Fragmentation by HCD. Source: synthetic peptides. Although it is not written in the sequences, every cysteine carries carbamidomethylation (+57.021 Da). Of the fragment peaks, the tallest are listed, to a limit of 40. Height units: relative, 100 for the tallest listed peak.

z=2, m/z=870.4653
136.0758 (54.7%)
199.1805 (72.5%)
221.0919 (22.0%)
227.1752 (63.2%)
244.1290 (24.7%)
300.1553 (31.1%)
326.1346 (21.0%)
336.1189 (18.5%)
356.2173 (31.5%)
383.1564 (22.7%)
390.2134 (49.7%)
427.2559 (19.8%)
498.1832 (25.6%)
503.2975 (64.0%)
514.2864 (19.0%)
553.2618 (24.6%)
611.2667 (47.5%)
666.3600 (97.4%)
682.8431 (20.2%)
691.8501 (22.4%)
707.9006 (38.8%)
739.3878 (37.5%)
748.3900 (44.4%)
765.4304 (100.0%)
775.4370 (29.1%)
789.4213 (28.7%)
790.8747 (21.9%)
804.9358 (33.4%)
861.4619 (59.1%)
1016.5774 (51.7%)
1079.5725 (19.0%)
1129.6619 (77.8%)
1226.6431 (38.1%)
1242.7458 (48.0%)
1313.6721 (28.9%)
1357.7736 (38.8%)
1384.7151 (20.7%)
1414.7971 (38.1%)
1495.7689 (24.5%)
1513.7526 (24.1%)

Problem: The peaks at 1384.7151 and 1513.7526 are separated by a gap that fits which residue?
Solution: Gap: 129.0375 | Match: glutamate (E) | Residue mass: 129.0426

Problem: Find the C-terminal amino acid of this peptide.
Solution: S = serine.

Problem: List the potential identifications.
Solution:
1) LIEASFQKVILDGYGS (0.99)

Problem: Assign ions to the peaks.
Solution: b10 1129.6619; a2 199.1805; internal FQKV 503.2975; b2 227.1752; p-H2O 2+ 861.4619; immonium Y 136.0758; b9 1016.5774; b11 1242.7458; y6 611.2667; b13 2+ 707.9006; b12 1357.7736; y11 1226.6431; b13 1414.7971; b3 356.2173; y12 1313.6721; b7 789.4213; y5 498.1832; y14 1513.7526; y4 383.1564; internal GY 221.0919; y3 326.1346; y13 1384.7151; b4 427.2559; b5 514.2864; y10 1079.5725; internal DGY 336.1189

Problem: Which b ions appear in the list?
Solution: b2, b3, b4, b5, b7, b9, b10, b11, b12 and b13.

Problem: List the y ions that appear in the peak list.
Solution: y3, y4, y5, y6, y10, y11, y12, y13 and y14.

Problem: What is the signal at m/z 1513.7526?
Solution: The ion y14 accounts for m/z 1513.7526: the last 14 residues (EASFQKVILDGYGS), charge 1+.